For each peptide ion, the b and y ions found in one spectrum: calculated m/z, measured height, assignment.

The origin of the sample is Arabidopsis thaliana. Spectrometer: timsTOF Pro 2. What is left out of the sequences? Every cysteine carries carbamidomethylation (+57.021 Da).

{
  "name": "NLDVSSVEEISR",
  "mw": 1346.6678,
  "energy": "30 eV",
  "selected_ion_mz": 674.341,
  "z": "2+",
  "peak_list": [[343.16, 95, "b3"], [442.23, 65, "b4"], [633.32, 85, "y5"], [732.39, 48, "y6"], [819.42, 71, "y7"], [906.45, 96, "y8"], [1005.52, 60, "y9"], [1120.55, 100, "y10"]]
}

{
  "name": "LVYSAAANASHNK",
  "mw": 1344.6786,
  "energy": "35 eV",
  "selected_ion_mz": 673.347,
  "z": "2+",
  "peak_list": [[485.25, 65, "y4"], [556.28, 43, "y5"], [670.33, 31, "y6"], [741.36, 45, "y7"], [812.40, 53, "y8"], [883.44, 100, "y9"], [970.47, 57, "y10"], [1133.53, 25, "y11"]]
}

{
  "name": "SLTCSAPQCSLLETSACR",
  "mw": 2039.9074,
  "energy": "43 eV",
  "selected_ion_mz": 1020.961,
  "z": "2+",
  "peak_list": [[335.15, 91, "y2"], [493.22, 84, "y4"], [594.27, 78, "y5"], [620.27, 97, "b6"], [723.31, 100, "y6"], [949.48, 87, "y8"], [1005.41, 64, "b9"], [1196.54, 33, "y10"], [1205.53, 74, "b11"], [1421.65, 78, "y12"]]
}

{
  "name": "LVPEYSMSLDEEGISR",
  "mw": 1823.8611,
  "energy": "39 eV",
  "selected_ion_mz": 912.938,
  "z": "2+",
  "peak_list": [[262.15, 100, "y2"], [375.24, 87, "y3"], [432.26, 85, "y4"], [602.32, 97, "b5"], [690.34, 52, "y6"], [805.37, 57, "y7"], [918.45, 65, "y8"], [1005.48, 64, "y9"], [1136.53, 29, "y10"], [1223.56, 55, "y11"], [1386.62, 20, "y12"]]
}

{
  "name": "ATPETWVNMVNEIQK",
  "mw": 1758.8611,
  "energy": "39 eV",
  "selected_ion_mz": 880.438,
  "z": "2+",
  "peak_list": [[631.34, 79, "y5"], [686.31, 12, "b6"], [730.41, 51, "y6"], [785.38, 100, "b7"], [861.45, 68, "y7"], [975.49, 63, "y8"], [1074.56, 19, "y9"], [1129.53, 18, "b10"], [1361.69, 39, "y11"]]
}